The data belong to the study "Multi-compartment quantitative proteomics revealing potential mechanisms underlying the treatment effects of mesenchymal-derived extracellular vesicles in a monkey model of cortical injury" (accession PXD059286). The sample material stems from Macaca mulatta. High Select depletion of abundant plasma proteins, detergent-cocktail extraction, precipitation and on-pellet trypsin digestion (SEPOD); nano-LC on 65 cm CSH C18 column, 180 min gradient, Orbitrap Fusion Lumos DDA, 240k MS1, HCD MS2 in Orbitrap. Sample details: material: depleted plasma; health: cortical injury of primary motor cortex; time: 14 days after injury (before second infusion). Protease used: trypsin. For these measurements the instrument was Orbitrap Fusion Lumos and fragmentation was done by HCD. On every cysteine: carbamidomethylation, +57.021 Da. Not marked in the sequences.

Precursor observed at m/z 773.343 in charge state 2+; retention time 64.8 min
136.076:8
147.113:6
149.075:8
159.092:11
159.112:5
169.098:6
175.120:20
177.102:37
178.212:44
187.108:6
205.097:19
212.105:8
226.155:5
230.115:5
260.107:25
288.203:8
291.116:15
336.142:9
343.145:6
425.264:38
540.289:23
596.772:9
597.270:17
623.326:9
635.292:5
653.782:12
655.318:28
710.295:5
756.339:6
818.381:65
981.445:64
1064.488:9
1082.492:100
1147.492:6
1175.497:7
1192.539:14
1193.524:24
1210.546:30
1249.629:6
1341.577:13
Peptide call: GFMQTYYDDHLR (almost certain)
Modified residues: none
Elemental formula: C69H96N18O21S
Theoretical neutral mass: 1544.6718 Da
Explained intensity: 76%
Bonds covered: 10 of 11
Fragment ions: 136.076 -> imm. Y | 175.120 -> y1 | 177.102 -> a2 | 205.097 -> b2 | 212.105 -> internal-QT-18 | 230.115 -> internal-QT | 260.107 -> internal-MQ | 288.203 -> y2 | 336.142 -> b3 | 425.264 -> y3 | 540.289 -> y4 | 596.772 -> y9-18^2+ | 597.270 -> y9-17^2+ | 655.318 -> y5 | 710.295 -> b6-18 | 818.381 -> y6 | 981.445 -> y7 | 1064.488 -> y8-18 | 1082.492 -> y8 | 1192.539 -> y9-18 | 1193.524 -> y9-17 | 1210.546 -> y9